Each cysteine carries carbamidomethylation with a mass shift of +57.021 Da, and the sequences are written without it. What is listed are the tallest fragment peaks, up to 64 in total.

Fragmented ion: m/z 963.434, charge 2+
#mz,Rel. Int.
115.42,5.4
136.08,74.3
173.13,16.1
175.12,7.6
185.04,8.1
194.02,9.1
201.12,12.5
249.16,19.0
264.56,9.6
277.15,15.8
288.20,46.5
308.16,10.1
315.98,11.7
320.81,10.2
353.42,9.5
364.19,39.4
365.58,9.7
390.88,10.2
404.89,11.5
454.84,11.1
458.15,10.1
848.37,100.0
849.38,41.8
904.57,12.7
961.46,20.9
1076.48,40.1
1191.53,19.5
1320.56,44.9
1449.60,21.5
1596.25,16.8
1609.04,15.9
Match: SLYLEEDDISENDDLR (99%)
Chemical formula: C80H124N20O35
Calculated monoisotopic mass: 1924.8538 Da
Backbone bonds with an ion: 10 of 15
Protein match: Storkhead-box protein 1 (STOX1, Q6ZVD7)
Organism: Homo sapiens
Neutral mass: 1924.853 Da
Order not shown by the fragments: S1-L2, S10-D14
Labelled peaks: imm Y at 136.08, a2 at 173.13, y1 at 175.12, b2 at 201.12, int(LY-CO) at 249.16, int(LY) at 277.15, y2 at 288.20, b3 at 364.19, y7 at 848.37, y8 at 961.46, y9 at 1076.48, y10 at 1191.53, y11 at 1320.56, y12 at 1449.60

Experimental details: Organism: Homo sapiens. Dissociation method: HCD.